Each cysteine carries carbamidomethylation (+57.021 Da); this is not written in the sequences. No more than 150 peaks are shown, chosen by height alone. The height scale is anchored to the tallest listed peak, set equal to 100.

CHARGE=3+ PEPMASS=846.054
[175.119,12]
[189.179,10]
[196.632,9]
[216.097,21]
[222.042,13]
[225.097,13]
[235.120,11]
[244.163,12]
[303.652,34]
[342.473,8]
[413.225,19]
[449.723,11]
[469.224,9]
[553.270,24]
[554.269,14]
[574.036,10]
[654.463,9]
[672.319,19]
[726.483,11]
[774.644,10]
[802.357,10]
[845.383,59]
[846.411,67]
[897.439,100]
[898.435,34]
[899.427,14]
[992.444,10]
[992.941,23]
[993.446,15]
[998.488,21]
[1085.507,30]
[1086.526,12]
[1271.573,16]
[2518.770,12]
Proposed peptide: SQLHSPPGTGSSEDASTPQCVHTR [very likely, 90%]
Mods: only the fixed ones
Molecular formula: C102H162N34O40S
Theoretical neutral mass: 2535.1408 Da
Share of listed intensity explained: 47%
Protein match: E3 ubiquitin-protein ligase RNFT1 (RNFT1, Q5M7Z0)
Protein positions: 43-66
Peak assignments:
m/z 175.119: y1
m/z 216.097: b2
m/z 225.097: HS internal
m/z 413.225: y3
m/z 553.270: b5
m/z 554.269: b5 isotope
m/z 672.319: y5
m/z 897.439: y7
m/z 898.435: y7 isotope
m/z 992.444: y19++
m/z 998.488: y8
m/z 1085.507: y9
m/z 1271.573: y11

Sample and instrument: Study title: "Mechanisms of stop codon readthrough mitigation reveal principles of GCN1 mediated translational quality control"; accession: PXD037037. The study covers Caenorhabditis elegans and Homo sapiens. Peptides were produced with trypsin as the protease. Run on Q Exactive HF, fragmented with HCD.